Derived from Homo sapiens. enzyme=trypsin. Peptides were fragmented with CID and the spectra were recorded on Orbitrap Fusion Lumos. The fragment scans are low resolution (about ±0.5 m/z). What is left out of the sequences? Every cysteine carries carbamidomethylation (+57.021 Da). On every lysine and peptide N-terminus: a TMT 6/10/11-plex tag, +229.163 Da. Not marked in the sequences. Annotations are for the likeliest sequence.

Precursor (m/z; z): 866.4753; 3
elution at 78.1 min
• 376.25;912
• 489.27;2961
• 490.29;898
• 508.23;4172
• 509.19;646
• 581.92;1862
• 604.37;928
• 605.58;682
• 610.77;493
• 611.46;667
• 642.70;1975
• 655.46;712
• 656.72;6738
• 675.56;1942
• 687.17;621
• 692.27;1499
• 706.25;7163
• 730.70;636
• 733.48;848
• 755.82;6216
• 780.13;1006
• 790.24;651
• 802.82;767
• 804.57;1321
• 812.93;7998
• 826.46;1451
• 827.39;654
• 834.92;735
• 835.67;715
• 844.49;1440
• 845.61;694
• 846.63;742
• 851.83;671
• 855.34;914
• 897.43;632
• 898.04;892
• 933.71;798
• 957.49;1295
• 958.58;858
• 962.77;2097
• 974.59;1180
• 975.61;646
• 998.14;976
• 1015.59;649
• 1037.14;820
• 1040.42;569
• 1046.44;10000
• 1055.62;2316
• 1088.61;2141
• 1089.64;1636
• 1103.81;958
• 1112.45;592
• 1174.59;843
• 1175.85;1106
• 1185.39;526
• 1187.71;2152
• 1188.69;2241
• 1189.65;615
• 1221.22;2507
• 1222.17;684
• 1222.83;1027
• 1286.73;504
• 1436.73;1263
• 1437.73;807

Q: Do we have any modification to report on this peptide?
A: None to report.

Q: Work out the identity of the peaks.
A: 376.25 y1 +K; 489.27 y2 +L; 604.37 y3 +D; 733.48 y4 +E; 804.57 y5 +A; 974.59 y7 +IG; 1088.61 y8 +N; 1187.71 y9 +V; 1286.73 y10 +V; 844.49 b7; 957.49 b8 +I; 1174.59 b10 +GC; 656.72 b11++ +H; 706.25 b12++ +V; 755.82 b13++ +V; 897.43 b16++ +NIG; 826.46 b7-H2O; 1046.44 b19-H2O++ or b19-NH3++; 490.29 y2 M+1; 845.61 b7 M+1; 958.58 b8 M+1; 975.61 y7 M+1; 1089.64 y8 M+1

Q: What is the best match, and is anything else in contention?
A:
1. ALNSASAIGCHVVNIGAEDLK: confident

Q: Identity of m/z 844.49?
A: m/z 844.49 corresponds to b7, i.e. the first 7 residues (ALNSASA), charge 1+.

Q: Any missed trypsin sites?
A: The peptide contains none.

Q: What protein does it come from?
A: Plastin-2 (LCP1, P13796), residues 197 to 217.

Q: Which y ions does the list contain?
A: y1, y2, y3, y4, y5, y7, y8, y9 and y10.